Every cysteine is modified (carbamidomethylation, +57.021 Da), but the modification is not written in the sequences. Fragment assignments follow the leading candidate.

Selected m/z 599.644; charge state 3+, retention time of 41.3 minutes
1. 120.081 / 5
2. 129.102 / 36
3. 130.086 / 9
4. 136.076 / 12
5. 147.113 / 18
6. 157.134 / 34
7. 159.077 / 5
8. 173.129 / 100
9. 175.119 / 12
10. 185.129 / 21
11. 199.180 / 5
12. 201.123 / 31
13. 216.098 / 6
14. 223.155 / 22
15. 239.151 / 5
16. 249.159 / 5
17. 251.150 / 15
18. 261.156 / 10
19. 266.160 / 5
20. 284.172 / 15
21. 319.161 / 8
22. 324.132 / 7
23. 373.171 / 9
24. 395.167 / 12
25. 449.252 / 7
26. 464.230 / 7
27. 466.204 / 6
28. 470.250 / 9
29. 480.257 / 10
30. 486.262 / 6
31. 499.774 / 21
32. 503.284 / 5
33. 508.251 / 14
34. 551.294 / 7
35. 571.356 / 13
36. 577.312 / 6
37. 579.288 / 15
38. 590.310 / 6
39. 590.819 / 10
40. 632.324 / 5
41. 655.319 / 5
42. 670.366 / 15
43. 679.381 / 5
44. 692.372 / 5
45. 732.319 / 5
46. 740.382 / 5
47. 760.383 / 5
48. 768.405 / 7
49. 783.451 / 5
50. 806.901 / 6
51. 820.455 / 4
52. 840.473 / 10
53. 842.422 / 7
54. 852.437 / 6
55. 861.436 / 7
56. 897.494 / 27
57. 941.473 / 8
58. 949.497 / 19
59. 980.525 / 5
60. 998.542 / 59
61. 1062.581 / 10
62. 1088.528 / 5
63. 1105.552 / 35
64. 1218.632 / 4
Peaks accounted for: 147.11 y1 +K; 261.16 y2 +N; 503.28 y4 +EL; 632.32 y5 +E; 760.38 y6 +Q; 861.44 y7 +T; 1105.55 y9 +PF; 1218.63 y10 +L; 806.90 y14++; 842.42 y15++ +A; 185.13 b2 +LA; 579.29 b6; 692.37 b7 +L; 129.10 y1-H2O; 130.09 y1-NH3; 1088.53 y9-NH3; 157.13 a2; 551.29 a6; 324.13 int. GEH; 395.17 int. AGEH; 732.32 int. PFTQEE; 120.08 immonium F
First choice: LAAGEHLPFTQEELNK
Confidence in the match: secure, 99%
Mods: none; Monoisotopic mass: 1795.9105 Da; Intensity explained: 32%; Bond coverage: 10 of 15; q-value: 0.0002; Precursor neutral mass: 1795.910 Da; Order not shown by the fragments: A3-H6, P8-F9, E13-L14

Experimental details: Sample details: organism: Metallosphaera javensis and Candidatus Micrarchaeota ARM-1; material: whole cells; treatment: co-culture with symbiont ARM-1. The sample was digested using trypsin. Fragment spectra were generated by HCD and measured on Orbitrap Exploris 480.